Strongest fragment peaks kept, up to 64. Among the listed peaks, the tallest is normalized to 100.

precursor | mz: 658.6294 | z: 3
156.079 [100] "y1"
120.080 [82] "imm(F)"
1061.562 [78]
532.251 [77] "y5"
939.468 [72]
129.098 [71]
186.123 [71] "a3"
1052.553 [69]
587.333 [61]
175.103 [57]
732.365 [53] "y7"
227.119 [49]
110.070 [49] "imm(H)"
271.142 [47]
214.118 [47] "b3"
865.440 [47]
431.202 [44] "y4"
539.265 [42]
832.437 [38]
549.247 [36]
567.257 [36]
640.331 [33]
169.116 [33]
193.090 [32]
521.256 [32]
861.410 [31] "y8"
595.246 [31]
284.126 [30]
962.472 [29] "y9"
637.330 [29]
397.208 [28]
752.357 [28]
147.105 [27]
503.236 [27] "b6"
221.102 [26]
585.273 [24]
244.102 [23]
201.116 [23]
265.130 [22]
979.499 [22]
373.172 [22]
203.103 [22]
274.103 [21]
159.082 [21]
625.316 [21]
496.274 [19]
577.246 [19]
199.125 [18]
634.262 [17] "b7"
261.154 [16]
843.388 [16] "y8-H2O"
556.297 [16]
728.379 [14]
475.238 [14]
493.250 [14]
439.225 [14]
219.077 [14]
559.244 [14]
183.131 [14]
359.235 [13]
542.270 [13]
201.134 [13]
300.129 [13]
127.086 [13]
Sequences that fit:
1) GGVAM(ox)AMYNTTESITGFAH - 80%
2) GGVAMAM(ox)YNTTESITGFAH - 20%
Observed mass: 1972.866 Da

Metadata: Enzyme used for proteolysis: trypsin.